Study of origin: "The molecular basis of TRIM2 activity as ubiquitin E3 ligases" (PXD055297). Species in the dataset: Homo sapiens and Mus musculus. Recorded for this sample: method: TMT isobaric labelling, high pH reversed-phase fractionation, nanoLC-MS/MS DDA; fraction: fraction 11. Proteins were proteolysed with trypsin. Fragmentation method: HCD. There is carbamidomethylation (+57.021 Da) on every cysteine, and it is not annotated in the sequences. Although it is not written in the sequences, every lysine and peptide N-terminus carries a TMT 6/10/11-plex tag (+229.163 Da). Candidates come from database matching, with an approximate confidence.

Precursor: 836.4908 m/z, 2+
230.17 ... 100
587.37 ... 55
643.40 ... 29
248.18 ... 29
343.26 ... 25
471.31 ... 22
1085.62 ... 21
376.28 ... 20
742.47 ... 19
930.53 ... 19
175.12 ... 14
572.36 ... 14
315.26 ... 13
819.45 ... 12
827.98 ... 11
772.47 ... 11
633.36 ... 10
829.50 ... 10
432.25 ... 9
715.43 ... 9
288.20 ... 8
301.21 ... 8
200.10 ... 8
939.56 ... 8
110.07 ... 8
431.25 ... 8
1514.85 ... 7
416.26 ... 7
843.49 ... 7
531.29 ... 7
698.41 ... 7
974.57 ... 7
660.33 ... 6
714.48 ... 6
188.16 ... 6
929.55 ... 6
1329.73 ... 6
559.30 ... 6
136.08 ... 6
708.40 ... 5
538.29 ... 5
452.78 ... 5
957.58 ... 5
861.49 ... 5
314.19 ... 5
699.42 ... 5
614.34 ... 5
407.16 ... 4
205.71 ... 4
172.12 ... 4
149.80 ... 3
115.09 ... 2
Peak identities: 376.28 -> y1, 587.37 -> y3, 715.43 -> y4, 843.49 -> y5, 930.53 -> y6, 1329.73 -> y10, 343.26 -> b1, 471.31 -> b2, 572.36 -> b3, 643.40 -> b4, 742.47 -> b5, 829.50 -> b6, 1085.62 -> b8, 698.41 -> y4-NH3, 939.56 -> b7-H2O, 315.26 -> a1, 714.48 -> a5, 827.98 -> parent-NH3^2+, 230.17 -> whole tag
Top hit: LQTAVSQQPNK
Chance of being right: 0.99
Modifications: only the fixed ones | Mass error: -3.0 ppm | Matched intensity: 63% | Bond coverage: 9 of 10 | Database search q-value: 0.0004 | Order taken from the database: P9-N10